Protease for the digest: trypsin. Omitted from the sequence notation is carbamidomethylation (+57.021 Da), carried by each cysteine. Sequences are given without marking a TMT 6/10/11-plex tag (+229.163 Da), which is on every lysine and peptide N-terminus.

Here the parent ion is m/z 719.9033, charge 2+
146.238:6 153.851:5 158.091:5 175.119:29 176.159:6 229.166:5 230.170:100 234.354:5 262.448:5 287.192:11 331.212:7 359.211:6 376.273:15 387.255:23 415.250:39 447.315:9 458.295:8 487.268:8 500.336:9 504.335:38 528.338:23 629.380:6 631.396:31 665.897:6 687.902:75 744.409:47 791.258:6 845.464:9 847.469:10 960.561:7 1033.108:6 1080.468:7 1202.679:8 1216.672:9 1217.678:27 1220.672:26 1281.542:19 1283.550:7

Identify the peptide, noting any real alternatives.
* GQLTDTM[+15.9949]AK: 0.99

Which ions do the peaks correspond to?
376.273 -> y1+ | 447.315 -> y2+ | 287.192 -> b1+ | 415.250 -> b2+ | 528.338 -> b3+ | 629.380 -> b4+ | 744.409 -> b5+ | 845.464 -> b6+ | 631.396 -> y4-CH4SO+ | 847.469 -> y6-CH4SO+ | 960.561 -> y7-CH4SO+ | 387.255 -> a2+ | 500.336 -> a3+ | 687.902 -> p-CH4SO++ | 230.170 -> intact tag

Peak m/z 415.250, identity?
m/z 415.250 is labelled b2+, which refers to the first 2 residues (GQ), charge 1+.